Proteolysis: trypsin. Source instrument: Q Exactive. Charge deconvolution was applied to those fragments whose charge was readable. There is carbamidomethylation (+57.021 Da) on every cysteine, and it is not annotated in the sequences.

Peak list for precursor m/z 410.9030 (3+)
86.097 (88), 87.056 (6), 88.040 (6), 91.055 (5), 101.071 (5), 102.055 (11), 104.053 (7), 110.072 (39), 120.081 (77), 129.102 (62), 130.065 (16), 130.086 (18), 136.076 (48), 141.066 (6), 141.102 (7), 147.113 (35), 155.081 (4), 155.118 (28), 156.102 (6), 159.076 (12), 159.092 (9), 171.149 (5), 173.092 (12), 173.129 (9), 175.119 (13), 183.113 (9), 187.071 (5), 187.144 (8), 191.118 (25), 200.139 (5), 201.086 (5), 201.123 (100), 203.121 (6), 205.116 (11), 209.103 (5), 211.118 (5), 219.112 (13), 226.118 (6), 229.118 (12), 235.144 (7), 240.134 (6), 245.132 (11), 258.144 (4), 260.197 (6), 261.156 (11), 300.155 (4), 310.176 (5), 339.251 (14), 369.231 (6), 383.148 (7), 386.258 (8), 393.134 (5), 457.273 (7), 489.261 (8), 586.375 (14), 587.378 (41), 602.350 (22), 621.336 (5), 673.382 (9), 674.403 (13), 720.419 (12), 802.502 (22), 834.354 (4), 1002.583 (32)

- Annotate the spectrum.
  y1 +K 147.113
y2 +I 260.197
y3(2+) +L 187.144
y6 +TEA 674.403
y7 +K 802.502
y9 +AE 1002.583
b2 +DI 229.118
b3 +A 300.155
y1-H2O 129.102
y1-NH3 130.086
y8-H2O(2+) 457.273
a1 88.040
a2 201.123
imm(L/I) 86.097
imm(E) 102.055

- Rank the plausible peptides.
    DIAEKTEALIK (very strong)